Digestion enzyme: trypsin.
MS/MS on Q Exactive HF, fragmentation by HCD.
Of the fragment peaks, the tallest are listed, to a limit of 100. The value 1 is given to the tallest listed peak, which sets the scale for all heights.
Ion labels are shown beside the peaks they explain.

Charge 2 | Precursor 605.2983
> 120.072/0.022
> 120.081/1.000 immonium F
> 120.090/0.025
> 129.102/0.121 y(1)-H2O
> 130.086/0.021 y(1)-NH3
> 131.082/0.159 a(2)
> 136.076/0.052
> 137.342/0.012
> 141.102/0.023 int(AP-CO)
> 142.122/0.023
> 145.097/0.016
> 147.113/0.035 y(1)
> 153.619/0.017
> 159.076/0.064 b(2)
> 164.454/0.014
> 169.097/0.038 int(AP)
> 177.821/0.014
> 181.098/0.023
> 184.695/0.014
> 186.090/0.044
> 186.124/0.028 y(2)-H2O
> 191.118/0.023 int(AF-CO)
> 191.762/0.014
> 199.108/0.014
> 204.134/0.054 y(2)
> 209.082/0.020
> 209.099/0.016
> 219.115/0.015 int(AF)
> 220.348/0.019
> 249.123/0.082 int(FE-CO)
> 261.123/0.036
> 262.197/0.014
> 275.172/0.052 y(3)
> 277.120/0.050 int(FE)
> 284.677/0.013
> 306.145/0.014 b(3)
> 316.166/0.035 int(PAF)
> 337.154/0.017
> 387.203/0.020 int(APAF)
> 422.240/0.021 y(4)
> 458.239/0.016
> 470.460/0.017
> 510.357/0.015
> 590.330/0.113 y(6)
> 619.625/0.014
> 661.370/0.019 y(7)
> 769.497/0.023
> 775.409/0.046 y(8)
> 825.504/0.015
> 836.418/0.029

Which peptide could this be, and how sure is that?
SAFENAPAFAGK
Estimated confidence: almost certain, 99%

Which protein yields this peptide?
Ketol-acid reductoisomerase (NADP(+)) (ilvC, A0A142DYT5, Aeromonas veronii), residues 337 to 348 (other genes whose proteins hold it: 1).

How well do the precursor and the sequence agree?
The mass error is -0.4 ppm, as the calculated m/z is 605.2986.